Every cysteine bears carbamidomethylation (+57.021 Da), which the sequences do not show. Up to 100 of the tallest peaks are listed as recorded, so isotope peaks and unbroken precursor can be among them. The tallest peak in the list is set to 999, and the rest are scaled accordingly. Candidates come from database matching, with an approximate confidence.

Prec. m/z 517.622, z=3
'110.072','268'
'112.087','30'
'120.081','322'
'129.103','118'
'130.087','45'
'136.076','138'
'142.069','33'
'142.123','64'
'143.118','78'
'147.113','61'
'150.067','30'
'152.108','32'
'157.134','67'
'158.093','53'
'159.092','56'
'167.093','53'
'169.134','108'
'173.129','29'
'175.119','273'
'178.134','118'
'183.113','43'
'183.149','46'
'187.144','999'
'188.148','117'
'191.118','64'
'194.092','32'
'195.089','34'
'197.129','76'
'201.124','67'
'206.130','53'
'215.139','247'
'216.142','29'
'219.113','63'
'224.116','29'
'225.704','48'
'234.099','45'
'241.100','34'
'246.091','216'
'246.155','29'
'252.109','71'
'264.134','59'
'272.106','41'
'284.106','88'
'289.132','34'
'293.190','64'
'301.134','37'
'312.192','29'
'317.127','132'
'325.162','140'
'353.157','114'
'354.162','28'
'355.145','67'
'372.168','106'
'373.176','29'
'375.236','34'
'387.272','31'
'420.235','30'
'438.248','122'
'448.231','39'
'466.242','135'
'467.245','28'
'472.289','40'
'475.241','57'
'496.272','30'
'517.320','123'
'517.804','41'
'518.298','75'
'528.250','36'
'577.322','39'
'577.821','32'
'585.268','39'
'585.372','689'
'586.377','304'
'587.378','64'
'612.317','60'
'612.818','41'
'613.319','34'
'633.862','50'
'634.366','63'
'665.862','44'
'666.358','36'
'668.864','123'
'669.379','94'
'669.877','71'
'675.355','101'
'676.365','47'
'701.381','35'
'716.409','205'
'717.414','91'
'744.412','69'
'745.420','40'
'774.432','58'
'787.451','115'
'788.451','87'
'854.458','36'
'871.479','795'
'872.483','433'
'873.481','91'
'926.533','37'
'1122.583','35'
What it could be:
#1 TLLTGGHPVTVWNR	99%
Formula: C70H111N21O19 | Monoisotopic mass: 1549.8365 Da | Share of listed intensity explained: 44%
Peak assignments: 110.07: imm H, 112.09: imm R-NH3, 158.09: y1-NH3+, 159.09: imm W, 175.12: y1+, 187.14: a2+, 188.15: a2+ 13C, 197.13: b2-H2O+, 215.14: b2+, 216.14: b2+ 13C, 252.11: int. GGH, 353.16: int. TGGH, 354.16: int. TGGH 13C, 475.24: y3+, 612.32: y11++, 612.82: y11++ 13C, 613.32: y11++ 13C2, 668.86: y12++, 675.36: y5+, 716.41: y13-H2O++, 774.43: y6+, 854.46: y7-NH3+, 871.48: y7+, 872.48: y7+ 13C, 873.48: y7+ 13C2, 1122.58: y10+

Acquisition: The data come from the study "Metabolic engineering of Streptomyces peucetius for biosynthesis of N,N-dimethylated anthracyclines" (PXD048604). Organism: Streptomyces peucetius subsp. caesius. Proteolysis was carried out with trypsin. Acquired on Q Exactive HF with HCD.